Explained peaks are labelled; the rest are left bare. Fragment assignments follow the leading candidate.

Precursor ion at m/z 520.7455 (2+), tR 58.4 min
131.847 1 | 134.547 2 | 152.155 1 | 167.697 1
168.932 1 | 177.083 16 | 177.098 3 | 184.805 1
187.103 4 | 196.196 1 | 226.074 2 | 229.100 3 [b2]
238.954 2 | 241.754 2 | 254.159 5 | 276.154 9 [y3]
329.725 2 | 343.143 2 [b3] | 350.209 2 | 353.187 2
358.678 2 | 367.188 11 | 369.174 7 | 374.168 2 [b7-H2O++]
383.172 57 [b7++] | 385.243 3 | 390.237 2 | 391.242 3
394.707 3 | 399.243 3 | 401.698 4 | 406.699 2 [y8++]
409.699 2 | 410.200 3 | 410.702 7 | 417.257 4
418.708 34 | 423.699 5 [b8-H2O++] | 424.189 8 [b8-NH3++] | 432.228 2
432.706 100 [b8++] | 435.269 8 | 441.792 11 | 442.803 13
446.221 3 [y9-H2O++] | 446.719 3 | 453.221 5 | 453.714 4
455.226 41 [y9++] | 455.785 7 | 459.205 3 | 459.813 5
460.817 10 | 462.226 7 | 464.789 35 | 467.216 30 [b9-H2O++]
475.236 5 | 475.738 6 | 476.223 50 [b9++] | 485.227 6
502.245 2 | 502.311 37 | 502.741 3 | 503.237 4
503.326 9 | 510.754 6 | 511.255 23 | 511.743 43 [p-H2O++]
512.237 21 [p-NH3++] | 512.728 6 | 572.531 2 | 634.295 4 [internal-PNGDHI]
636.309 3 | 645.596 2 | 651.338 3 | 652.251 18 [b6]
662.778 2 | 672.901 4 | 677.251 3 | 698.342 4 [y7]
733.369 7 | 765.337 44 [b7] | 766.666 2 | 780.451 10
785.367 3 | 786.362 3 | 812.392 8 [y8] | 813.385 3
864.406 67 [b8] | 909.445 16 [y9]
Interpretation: MPNGDHIVSA, probability 99%
Modifications: none
Formula: C43H69N13O15S
Calculated mass: 1039.4757 Da
Intensity explained: 57%
Bonds covered: 7 of 9
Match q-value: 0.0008
Protein: Platelet-activating factor acetylhydrolase IB subunit beta (PAFAH1B1, P43034)
Organism: Homo sapiens
Neutral mass: 1039.476 Da
Order taken from the database: G4-H6

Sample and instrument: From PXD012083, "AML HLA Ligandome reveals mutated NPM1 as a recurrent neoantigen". Species of origin: Homo sapiens. These peptides were analyzed without prior protease digestion. Frag. method: CID.